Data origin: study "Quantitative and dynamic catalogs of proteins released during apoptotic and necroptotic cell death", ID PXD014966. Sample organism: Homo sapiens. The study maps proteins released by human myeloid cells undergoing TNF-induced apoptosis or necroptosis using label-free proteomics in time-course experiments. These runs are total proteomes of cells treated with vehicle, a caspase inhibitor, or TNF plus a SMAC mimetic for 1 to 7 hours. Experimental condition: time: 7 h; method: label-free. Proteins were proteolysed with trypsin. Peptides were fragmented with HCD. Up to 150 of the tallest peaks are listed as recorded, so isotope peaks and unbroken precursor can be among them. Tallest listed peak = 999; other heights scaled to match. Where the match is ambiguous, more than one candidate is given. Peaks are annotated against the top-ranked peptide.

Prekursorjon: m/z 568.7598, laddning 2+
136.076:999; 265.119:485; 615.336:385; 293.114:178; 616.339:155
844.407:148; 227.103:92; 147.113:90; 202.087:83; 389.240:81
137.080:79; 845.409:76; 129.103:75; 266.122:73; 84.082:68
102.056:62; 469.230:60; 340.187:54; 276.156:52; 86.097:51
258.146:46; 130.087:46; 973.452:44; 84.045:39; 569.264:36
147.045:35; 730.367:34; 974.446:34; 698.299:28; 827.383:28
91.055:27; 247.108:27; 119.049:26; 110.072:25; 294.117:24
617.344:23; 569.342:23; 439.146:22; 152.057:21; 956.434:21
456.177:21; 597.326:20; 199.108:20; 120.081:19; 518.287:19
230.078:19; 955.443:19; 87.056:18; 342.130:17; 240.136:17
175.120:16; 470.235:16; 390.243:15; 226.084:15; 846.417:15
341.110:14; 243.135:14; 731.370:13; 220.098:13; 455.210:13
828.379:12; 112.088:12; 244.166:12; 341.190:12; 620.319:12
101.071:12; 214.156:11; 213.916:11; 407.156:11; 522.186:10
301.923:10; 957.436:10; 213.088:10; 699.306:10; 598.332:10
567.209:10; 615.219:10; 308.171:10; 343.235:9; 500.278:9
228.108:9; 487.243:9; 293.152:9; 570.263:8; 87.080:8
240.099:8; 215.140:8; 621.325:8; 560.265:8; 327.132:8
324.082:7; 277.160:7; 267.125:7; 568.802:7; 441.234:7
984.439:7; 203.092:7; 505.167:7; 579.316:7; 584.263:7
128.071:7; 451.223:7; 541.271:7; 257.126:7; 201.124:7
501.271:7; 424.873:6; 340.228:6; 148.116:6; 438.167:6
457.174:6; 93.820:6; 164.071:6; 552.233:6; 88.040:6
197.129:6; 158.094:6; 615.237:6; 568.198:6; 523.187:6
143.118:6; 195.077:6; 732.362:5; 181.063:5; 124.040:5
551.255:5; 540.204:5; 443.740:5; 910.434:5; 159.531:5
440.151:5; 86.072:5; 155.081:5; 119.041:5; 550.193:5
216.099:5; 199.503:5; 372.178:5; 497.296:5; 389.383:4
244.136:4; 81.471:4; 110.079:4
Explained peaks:
y(1): 147.113
y(2): 276.156
y(3): 389.240
y(4): 518.287
y(5): 615.336
y(5) 2+: 308.171
y(6): 730.367
y(7): 844.407
y(8): 973.452
b(2): 293.114
b(3): 407.156
b(4): 522.186
y(1)-H2O: 129.103
y(1)-NH3: 130.087
y(2)-H2O: 258.146
y(4)-H2O: 500.278
y(5)-H2O: 597.326
y(7)-NH3: 827.383
y(8)-H2O: 955.443
a(2): 265.119
PE-CO internal: 199.108
DP internal: 213.088
EL-CO internal: 215.140
PE internal: 227.103
ND internal: 230.078
EL internal: 243.135
NDP internal: 327.132
PEL internal: 340.187
DPE internal: 342.130
ELE internal: 372.178
ENDP internal: 456.177
PELE internal: 469.230
Imm-E-H2O: 84.045
Imm-K-NH3: 84.082
Imm-L/I: 86.097
Imm-N: 87.056
Imm-D: 88.040
Imm-E: 102.056
Imm-Y: 136.076
Imm-Y M+1: 137.080
y(1) M+1: 148.116
PE internal M+1: 228.108
EL internal M+1: 244.136
a(2) M+1: 266.122
a(2) M+2: 267.125
y(2) M+1: 277.160
b(2) M+1: 294.117
PEL internal M+1: 341.190
y(3) M+1: 390.243
PELE internal M+1: 470.235
b(4) M+1: 523.187
y(5)-H2O M+1: 598.332
y(5) M+1: 616.339
y(5) M+2: 617.344
y(6) M+1: 731.370
y(7)-NH3 M+1: 828.379
y(7) M+1: 845.409
y(7) M+2: 846.417
Hits:
* YENDPELEK (confidence 0.99)
Mods: none | Precursor mass error: +1.5 ppm | Intensity explained: 80% | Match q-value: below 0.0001 | From protein: Acireductone dioxygenase (ADI1, Q9BV57) | Observed mass: 1135.505 Da